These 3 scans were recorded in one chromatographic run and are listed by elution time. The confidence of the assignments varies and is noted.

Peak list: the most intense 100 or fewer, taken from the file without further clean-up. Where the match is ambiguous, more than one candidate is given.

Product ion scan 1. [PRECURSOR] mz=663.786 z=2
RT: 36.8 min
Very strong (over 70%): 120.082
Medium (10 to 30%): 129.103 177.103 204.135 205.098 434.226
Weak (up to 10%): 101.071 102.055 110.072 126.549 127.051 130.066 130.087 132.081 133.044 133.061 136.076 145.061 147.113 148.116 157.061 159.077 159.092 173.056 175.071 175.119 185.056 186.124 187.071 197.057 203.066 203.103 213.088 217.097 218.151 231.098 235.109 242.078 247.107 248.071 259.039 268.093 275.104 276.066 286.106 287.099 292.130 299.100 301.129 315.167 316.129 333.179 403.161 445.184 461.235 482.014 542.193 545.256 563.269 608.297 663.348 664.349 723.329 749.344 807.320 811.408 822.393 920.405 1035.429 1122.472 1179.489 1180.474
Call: FGSN(+0.98)GNWETEGK
Confidence: firm, 98%
Competing matches: none
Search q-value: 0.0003
Marked peaks: imm(E) at 102.055; imm(F) at 120.082; GS-H2O internal at 127.051; y1-H2O at 129.103; y1-NH3 at 130.087; GS internal at 145.061; y1 at 147.113; y1 isotope at 148.116; EG-CO internal at 159.077; imm(W) at 159.092; N(+0.98)G internal at 173.056; SN(+0.98)-CO internal at 175.071; a2 at 177.103; SN(+0.98)-H2O internal at 185.056; y2-H2O at 186.124; EG internal at 187.071; SN(+0.98) internal at 203.066; ET-CO internal at 203.103; y2 at 204.135; b2 at 205.098; ET-H2O internal at 213.088; ET internal at 231.098; N(+0.98)GN internal at 287.099; b3 at 292.130; NW internal at 301.129; y3-H2O at 315.167; WE internal at 316.129; y3 at 333.179; y4 at 434.226; y5-H2O at 545.256; y5 at 563.269; y6 at 749.344; y8 at 920.405; y10 at 1122.472; y11 at 1179.489

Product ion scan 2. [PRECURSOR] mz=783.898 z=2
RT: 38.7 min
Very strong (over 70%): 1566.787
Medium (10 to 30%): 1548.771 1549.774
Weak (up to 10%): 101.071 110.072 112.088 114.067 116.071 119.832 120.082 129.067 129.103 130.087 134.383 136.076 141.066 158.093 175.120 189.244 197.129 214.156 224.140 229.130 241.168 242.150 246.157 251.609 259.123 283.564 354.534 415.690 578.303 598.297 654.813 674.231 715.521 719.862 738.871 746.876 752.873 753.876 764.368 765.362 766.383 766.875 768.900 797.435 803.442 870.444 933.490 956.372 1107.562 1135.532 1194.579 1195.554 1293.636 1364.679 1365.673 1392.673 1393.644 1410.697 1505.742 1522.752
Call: QLNGSIETQAASVAR with a sodium ion in place of a proton (+21.982 Da); the site is not settled
Confidence: tentative, 40%
Competing matches: none of these, tentative, 60%
Marked peaks: a1 at 101.071; imm(R-NH3) at 112.088; y1-NH3 at 158.093; y1 at 175.120; a2 at 214.156; b2-H2O at 224.140; y2-NH3 at 229.130; b2 at 242.150; y2 at 246.157; y13-NH3²⁺ at 654.813; y14²⁺ at 719.862; b7 at 764.368; y8 at 803.442; b11 at 1135.532; y12-NH3 at 1194.579; a14 at 1364.679; a14 isotope at 1365.673; b14 at 1392.673; precursor at 1566.787

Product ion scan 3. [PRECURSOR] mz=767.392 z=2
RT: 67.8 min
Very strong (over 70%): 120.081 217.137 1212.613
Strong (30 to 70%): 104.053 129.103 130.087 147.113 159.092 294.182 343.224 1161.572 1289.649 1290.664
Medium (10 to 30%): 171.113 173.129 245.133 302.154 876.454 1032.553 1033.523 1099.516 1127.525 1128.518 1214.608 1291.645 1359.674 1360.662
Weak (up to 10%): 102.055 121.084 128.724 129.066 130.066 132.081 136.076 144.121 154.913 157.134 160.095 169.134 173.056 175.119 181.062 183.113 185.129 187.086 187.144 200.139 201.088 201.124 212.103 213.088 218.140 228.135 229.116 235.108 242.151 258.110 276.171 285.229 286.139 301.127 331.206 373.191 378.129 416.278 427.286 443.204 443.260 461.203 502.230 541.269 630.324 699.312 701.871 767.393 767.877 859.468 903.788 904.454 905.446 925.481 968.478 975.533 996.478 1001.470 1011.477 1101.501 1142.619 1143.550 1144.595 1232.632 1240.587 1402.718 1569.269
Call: no reliable match

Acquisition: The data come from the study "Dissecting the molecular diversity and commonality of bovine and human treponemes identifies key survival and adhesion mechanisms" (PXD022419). Recorded for this sample: material: cell pellet. Protease for the digest: trypsin. Recorded on Q Exactive.